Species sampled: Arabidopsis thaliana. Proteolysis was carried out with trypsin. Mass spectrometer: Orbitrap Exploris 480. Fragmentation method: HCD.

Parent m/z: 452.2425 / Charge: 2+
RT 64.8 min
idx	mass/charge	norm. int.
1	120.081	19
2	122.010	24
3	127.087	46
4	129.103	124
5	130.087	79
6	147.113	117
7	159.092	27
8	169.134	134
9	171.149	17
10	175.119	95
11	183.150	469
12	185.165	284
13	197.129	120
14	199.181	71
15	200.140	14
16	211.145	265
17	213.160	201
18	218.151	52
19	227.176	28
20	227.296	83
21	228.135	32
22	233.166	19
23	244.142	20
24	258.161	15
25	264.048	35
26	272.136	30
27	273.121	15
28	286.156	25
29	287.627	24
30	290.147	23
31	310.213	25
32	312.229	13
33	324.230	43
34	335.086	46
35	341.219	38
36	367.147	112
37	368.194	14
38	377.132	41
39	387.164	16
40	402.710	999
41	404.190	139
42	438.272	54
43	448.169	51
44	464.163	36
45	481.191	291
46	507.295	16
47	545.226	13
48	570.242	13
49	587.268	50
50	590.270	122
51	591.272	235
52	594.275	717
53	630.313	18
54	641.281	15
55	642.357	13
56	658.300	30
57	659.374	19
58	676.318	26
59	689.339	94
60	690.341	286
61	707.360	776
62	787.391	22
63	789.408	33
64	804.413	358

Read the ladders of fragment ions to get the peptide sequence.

The precursor ion (m/z 452.2425, charge 2+) has a neutral mass of 902.470 Da.

Starting from water plus a proton (19.018), the y series reads from the C-terminus:
y1 147.113: +128.095 = K
y2 218.151: +71.038 = A
y3 367.147: +148.996 = C(+45.99)
y4 481.191: +114.044 = N
y5 594.275: +113.084 = L/I
y6 707.360: +113.085 = L/I
y7 804.413: +97.053 = P
The gap from the last y ion to the whole peptide (MH+) is 99.06, which corresponds to V

For the b series, read from the N-terminus and start from a proton (1.007):
b2 197.129: +196.122 = tentatively P + V, order unknown
b3 310.213: +113.084 = L/I

Matched peptide: VPLINC[Methylthio]AK. Calculated mass: 902.472 Da. Caveat: nothing in these steps tells L from I.

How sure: very strong
Assigned peaks:
129.10 → y1-H2O
130.09 → y1-NH3
147.11 → y1
169.13 → a2
183.15 → PL-CO internal
197.13 → b2
199.18 → LI-CO internal
200.14 → y2-H2O
211.15 → PL internal
218.15 → y2
227.18 → LI internal
228.14 → IN internal
264.05 → NC[Methylthio] internal
310.21 → b3
324.23 → PLI internal
335.09 → NC[Methylthio]A internal
341.22 → LIN internal
367.15 → y3
377.13 → INC[Methylthio] internal
402.71 → y7^2
438.27 → PLIN internal
448.17 → INC[Methylthio]A internal
464.16 → y4-NH3
481.19 → y4
587.27 → PLINC[Methylthio] internal
594.28 → y5
707.36 → y6
787.39 → y7-NH3
804.41 → y7